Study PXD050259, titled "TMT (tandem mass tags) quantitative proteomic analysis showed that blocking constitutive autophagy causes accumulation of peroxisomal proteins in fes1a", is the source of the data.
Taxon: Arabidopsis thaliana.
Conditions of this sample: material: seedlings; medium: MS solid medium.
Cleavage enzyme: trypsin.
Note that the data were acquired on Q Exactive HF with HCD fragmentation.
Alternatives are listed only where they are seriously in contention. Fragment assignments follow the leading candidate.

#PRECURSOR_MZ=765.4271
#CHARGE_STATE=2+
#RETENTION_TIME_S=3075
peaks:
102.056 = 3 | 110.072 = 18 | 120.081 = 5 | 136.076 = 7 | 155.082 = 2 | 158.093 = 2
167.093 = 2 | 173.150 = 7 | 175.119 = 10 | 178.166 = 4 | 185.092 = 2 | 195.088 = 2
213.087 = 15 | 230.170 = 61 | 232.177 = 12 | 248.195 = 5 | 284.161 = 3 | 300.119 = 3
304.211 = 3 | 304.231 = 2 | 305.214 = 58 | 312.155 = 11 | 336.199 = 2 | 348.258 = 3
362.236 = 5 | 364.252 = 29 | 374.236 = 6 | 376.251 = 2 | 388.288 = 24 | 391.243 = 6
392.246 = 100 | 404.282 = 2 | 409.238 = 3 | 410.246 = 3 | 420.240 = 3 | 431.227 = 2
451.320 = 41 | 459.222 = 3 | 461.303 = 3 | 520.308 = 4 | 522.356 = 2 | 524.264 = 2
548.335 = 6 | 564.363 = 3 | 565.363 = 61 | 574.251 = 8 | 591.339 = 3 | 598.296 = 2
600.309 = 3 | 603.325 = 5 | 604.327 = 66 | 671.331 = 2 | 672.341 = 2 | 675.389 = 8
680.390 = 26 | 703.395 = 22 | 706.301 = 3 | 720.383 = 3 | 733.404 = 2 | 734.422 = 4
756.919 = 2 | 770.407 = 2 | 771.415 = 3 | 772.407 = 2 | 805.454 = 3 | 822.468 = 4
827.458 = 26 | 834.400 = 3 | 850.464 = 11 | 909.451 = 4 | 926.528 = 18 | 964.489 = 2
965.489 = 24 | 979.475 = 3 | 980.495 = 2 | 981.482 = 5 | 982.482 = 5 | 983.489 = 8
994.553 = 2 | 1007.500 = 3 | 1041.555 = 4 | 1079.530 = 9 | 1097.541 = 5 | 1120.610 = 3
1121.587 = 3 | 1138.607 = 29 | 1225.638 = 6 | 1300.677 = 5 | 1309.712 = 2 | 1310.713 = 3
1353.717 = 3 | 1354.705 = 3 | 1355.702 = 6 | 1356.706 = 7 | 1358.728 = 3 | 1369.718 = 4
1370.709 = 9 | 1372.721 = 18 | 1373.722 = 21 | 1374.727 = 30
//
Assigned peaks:
  120.081 imm(F)
  185.092 PD-CO internal
  213.087 PD internal
  305.214 whole tag
  312.155 PDV internal
  364.252 a1
  392.246 b1
  451.320 y1
  459.222 PDVF internal
  461.303 a2
  548.335 y2-NH3
  565.363 y2
  574.251 PDVFD internal
  604.327 b3
  680.390 y3
  703.395 b4
  756.919 precursor-NH3++
  822.468 a5
  827.458 y4
  850.464 b5
  926.528 y5
  965.489 b6
  1041.555 y6
  1079.530 b7
  1121.587 y7-NH3
  1138.607 y7
Peptide candidates:
1) (tmtpro)-SPDVFDNK(tmtpro) (confidence 0.99)
PTMs: a TMTpro tag on the N-terminus and a TMTpro tag on K8
Elemental formula: C56[13C]14H110N12[15N]4O21
Calculated mass: 1528.8383 Da
Precursor mass error: +0.9 ppm
Cleavages seen: 7 of 7
Precursor neutral mass: 1528.840 Da
Order not fixed by the main ion series: none